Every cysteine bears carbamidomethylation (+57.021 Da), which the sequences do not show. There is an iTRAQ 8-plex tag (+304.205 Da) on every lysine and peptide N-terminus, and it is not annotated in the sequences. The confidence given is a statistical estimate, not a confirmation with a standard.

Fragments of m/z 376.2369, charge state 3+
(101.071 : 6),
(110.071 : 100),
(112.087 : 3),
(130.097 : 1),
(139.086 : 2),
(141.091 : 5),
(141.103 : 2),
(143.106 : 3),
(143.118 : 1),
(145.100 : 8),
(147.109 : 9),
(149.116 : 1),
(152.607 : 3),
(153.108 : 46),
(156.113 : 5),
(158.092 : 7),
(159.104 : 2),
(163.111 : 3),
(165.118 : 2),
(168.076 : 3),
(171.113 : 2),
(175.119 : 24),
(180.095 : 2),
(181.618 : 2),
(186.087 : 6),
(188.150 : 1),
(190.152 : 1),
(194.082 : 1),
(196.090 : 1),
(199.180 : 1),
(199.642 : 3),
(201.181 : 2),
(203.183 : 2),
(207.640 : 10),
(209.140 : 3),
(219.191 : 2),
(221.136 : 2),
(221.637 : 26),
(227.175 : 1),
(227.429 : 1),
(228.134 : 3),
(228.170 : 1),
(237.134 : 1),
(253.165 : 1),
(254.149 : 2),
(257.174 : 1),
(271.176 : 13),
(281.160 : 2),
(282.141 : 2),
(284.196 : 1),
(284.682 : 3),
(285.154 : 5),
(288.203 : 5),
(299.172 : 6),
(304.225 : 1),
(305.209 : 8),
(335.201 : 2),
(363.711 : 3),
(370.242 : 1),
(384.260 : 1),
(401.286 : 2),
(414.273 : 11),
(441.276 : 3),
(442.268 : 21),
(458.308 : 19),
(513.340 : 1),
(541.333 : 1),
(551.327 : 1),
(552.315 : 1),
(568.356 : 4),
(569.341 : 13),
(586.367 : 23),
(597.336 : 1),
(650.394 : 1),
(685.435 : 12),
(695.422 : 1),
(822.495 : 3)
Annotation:
101.071  immonium Q
110.071  immonium H
112.087  immonium R-17
143.118  int(GI-28)
158.092  y1-17
171.113  int(GI)
175.119  y1
186.087  int(QG)
199.180  int(IL-28)
221.637  b1(2+)
227.175  int(IL)
228.134  int(VQ)
271.176  b2(2+)
284.196  int(GIL)
285.154  int(VQG)
288.203  y2
299.172  int(QGI)
335.201  b3(2+)
363.711  b4(2+)
384.260  y3-17
401.286  y3
414.273  a1
441.276  y4-17
442.268  b1
458.308  y4
513.340  a2
541.333  b2
569.341  y5-17
586.367  y5
685.435  y6
Match: HVQGILR
Estimated confidence: 0.99
Molecular formula: C43[13C]7H87N16[15N]O12 | Monoisotopic mass: 1125.6925 Da | Explained intensity: 66% | Bond coverage: 6 of 6 | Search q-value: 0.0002 | Neutral mass: 1125.689 Da

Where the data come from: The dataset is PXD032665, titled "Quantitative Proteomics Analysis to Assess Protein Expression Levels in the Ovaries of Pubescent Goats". Derived from Capra hircus. Conditions of this sample: strain: Anhui white goat; material: ovary; itraq mix: prepubertal and pubertal ovaries. Digestion was done with trypsin. The instrument used was Q Exactive HF.